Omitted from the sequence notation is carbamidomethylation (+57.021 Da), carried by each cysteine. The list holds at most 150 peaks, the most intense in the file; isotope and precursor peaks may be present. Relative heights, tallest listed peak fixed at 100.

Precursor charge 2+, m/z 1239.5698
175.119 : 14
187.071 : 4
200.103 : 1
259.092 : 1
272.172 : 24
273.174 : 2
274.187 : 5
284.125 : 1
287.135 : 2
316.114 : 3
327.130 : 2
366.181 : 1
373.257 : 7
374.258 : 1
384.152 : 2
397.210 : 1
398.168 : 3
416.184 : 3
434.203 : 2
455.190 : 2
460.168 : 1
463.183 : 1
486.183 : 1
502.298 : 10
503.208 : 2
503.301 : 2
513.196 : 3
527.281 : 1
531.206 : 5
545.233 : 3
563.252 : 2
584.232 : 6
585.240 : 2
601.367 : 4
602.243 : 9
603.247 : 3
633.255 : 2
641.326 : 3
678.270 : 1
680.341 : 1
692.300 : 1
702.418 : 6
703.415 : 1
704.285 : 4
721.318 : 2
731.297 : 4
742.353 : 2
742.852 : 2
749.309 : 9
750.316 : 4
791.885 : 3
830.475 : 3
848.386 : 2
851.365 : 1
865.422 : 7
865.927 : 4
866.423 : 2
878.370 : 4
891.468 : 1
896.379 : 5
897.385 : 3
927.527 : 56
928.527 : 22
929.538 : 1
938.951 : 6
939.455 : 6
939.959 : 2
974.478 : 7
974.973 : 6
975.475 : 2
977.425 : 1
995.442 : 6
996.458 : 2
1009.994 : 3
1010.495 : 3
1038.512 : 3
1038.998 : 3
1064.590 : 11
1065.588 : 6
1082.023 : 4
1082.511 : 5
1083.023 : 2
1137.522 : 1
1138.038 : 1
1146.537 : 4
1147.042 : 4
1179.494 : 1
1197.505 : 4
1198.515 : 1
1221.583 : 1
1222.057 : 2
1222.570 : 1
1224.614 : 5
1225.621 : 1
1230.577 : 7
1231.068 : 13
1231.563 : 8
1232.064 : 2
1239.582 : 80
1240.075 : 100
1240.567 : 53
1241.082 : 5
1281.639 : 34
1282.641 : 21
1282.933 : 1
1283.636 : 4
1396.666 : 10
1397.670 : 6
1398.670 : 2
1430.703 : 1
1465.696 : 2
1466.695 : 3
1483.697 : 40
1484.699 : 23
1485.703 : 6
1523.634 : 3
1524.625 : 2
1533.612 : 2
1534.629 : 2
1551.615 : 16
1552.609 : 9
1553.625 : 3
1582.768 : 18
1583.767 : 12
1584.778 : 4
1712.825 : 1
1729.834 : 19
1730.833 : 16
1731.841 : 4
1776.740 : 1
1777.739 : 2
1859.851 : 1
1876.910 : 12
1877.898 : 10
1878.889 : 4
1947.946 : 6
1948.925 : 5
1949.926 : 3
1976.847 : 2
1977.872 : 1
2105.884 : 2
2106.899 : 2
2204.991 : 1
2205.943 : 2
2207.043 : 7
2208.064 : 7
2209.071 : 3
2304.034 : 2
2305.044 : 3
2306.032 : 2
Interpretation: GEESGAAFFVSDGCHPQTVEVVR - high, 99%
Modified residues: only the fixed ones
Chemical formula: C106H160N30O37S
Theoretical neutral mass: 2477.1281 Da
Mass error: -1.2 ppm
Explained intensity: 65%
Bonds covered: 21 of 22
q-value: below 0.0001
Species: Myxococcus xanthus
Measured neutral mass: 2477.125 Da
Marked peaks: y1 = 175.119, b2 = 187.071, internal GAA = 200.103, internal EE = 259.092, y2 = 274.187, internal SGAA = 287.135, b3 = 316.114, internal AFF = 366.181, y3 = 373.257, y3 iso1 = 374.258, b5 = 460.168, y4 = 502.298, a6 = 503.208, y4 iso1 = 503.301, b6-H2O = 513.196, b6 = 531.206, b7-H2O = 584.232, b7-H2O iso1 = 585.240, y5 = 601.367, b7 = 602.243, b7 iso1 = 603.247, y11^2 = 641.326, y6 = 702.418, y6 iso1 = 703.415, a8 = 721.318, b8-H2O = 731.297, y13^2 = 742.353, y13^2 iso1 = 742.852, b8 = 749.309, b8 iso1 = 750.316, y14^2 = 791.885, y7 = 830.475, y15^2 = 865.422, y15^2 iso1 = 865.927, y15^2 iso2 = 866.423, b9-H2O = 878.370, b9 = 896.379, b9 iso1 = 897.385, y8 = 927.527, y8 iso1 = 928.527, y8 iso2 = 929.538, y16^2 = 938.951, y16^2 iso1 = 939.455, y16^2 iso2 = 939.959, y17^2 = 974.478, y17^2 iso1 = 974.973, y17^2 iso2 = 975.475, b10 = 995.442, y18^2 = 1009.994, y18^2 iso1 = 1010.495, y19^2 = 1038.512, y9 = 1064.590, y9 iso1 = 1065.588, y20^2 = 1082.023, y21-H2O^2 = 1137.522, y21-NH3^2 = 1138.038, y21^2 = 1146.537, y21^2 iso1 = 1147.042, b12-H2O = 1179.494, b12 = 1197.505, b12 iso1 = 1198.515, y10 = 1224.614, y10 iso1 = 1225.621, precursor-H2O^2 = 1230.577, precursor-NH3^2 = 1231.068, precursor-NH3^2 iso1 = 1231.563, precursor-NH3^2 iso2 = 1232.064, y11 = 1281.639, y11 iso1 = 1282.641, y11 iso2 = 1283.636, y12 = 1396.666, y12 iso1 = 1397.670, y12 iso2 = 1398.670, y13-H2O = 1465.696, y13-H2O iso1 = 1466.695, y13 = 1483.697, y13 iso1 = 1484.699, y13 iso2 = 1485.703, b15-H2O = 1533.612, b15-H2O iso1 = 1534.629, b15 = 1551.615, b15 iso1 = 1552.609, b15 iso2 = 1553.625, y14 = 1582.768, y14 iso1 = 1583.767, y14 iso2 = 1584.778, y15-NH3 = 1712.825, y15 = 1729.834, y15 iso1 = 1730.833, y15 iso2 = 1731.841, b17 = 1776.740, b17 iso1 = 1777.739, y16 = 1876.910, y16 iso1 = 1877.898, y16 iso2 = 1878.889, y17 = 1947.946, b19 = 1976.847, b20 = 2105.884, b20 iso1 = 2106.899, b22 = 2304.034, b22 iso1 = 2305.044, b22 iso2 = 2306.032

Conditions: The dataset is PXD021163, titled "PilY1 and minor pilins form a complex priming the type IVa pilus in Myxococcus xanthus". This sample is of Myxococcus xanthus DK 1622 origin. Digest: trypsin. Run on Q Exactive.